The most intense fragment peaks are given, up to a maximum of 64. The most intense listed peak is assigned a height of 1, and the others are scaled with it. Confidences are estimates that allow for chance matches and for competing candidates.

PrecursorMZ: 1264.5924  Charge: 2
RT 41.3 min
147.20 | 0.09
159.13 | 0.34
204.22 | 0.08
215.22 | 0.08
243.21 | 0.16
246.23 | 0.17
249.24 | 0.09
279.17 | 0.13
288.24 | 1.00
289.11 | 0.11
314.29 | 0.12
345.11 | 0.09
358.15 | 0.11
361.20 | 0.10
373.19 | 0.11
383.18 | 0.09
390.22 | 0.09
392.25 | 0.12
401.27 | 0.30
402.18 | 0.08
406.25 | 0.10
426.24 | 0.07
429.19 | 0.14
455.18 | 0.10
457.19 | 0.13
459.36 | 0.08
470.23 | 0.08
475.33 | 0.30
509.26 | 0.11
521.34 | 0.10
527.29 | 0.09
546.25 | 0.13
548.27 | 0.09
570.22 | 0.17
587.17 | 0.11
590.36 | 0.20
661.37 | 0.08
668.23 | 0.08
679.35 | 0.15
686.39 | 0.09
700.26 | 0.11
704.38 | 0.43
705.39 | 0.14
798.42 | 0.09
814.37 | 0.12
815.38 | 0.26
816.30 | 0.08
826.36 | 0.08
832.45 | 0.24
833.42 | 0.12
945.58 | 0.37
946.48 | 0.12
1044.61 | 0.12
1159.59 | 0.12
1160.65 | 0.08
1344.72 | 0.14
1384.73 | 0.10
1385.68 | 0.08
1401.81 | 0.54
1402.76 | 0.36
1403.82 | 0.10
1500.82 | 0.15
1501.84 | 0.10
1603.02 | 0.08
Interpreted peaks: 147.20 is y1 +K; 246.23 is y2 +V; 361.20 is y3 +D; 475.33 is y4 +N; 590.36 is y5 +D; 704.38 is y6 +N; 832.45 is y7 +Q; 945.58 is y8 +L; 1044.61 is y9 +V; 1159.59 is y10 +D; 1344.72 is y12 +GQ; 1401.81 is y13 +G; 1500.82 is y14 +V; 159.13 is b2 +SA; 288.24 is b3 +E; 401.27 is b4 +I; 679.35 is b6 +YD; 826.36 is b7 +F; 686.39 is y6-H2O; 814.37 is y7-H2O; 815.38 is y7-NH3; 1384.73 is y13-NH3; 383.18 is b4-H2O; 546.25 is b5-H2O; 661.37 is b6-H2O; 373.19 is a4; 798.42 is a7; 402.18 is b4 iso1; 705.39 is y6 iso1; 816.30 is y7-NH3 iso1; 833.42 is y7 iso1; 946.48 is y8 iso1; 1160.65 is y10 iso1; 1385.68 is y13-NH3 iso1; 1402.76 is y13 iso1; 1501.84 is y14 iso1
Putative peptide: SAEIYDFTTVGGQDVLQNDNDVK, probability 99%
Modifications: none | Formula: C108H166N28O42 | Calculated mass: 2527.1714 Da | Explained intensity: 71% | Cleavages seen: 18 of 22 | Precursor neutral mass: 2527.170 Da

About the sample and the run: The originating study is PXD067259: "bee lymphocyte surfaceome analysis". This one is from Apis mellifera. The study maps the cell surface proteome (surfaceome) of honey bee hemocytes to catalogue proteins that mediate immune cell interactions. Hemocytes were shaved with trypsin to release surface peptides, which were analysed by shotgun proteomics alongside transcriptomics. Experimental condition: material: hemocytes; extract: cell-surface tryptic shaving peptides. The enzyme used for digestion was trypsin. Mass spectrometer: Orbitrap Exploris 240. Fragmentation method: HCD. Fragment m/z values are accurate only to about 0.5.